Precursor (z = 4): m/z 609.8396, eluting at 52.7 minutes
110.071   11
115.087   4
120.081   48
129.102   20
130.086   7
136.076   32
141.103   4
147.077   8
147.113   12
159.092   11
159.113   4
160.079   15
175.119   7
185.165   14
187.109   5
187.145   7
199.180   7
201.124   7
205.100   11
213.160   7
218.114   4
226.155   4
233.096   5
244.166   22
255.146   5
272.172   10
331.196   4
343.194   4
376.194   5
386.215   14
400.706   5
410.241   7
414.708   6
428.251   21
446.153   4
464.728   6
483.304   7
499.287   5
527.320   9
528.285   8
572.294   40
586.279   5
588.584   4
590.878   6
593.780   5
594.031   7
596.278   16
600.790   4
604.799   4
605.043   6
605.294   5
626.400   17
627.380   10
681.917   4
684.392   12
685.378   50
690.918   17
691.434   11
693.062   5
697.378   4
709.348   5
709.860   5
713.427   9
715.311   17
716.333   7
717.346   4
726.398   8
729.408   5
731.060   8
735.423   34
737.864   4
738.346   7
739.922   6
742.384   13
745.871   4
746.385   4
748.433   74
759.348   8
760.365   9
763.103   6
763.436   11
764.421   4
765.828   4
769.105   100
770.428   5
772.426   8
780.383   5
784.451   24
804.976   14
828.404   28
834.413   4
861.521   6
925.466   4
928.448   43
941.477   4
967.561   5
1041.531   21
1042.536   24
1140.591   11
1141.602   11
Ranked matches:
1. MTNRPDLIDEALLRPGRLEVK, 99%
Chemical formula: C105H182N32O32S
Precursor mass error: -1.1 ppm
Bond coverage: 11 of 20
Termini: one end was not made by the enzyme
Order taken from the database: N3-R4, P5-D6, L12-E19
Annotated peaks: 769.105 -> y20³⁺; 748.433 -> y13²⁺; 735.423 -> y19³⁺; 828.404 -> b7; 129.102 -> y1-H2O; 715.311 -> b6; 626.400 -> y11²⁺; 690.918 -> y12²⁺; 804.976 -> y14²⁺; 147.113 -> y1; 205.100 -> a2; 627.380 -> y5-NH3; 731.060 -> b19³⁺; 130.086 -> y1-NH3; 414.708 -> b7²⁺; 739.922 -> y13-NH3²⁺; 590.878 -> y10²⁺; 861.521 -> y15²⁺; 499.287 -> y13³⁺; 967.561 -> y17²⁺; 233.096 -> b2; 681.917 -> y12-H2O²⁺; 941.477 -> b8

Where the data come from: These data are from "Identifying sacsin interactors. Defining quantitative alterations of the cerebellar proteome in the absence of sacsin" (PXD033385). Species in the dataset: Homo sapiens and Mus musculus. Recorded for this sample: strain: C57BL/6; material: cerebellum; genotype: Sacs knockout; extract: whole tissue lysate (8 M urea); method: Orbitrap Exploris 480. The digest was prepared with trypsin. Ions fragmented via HCD.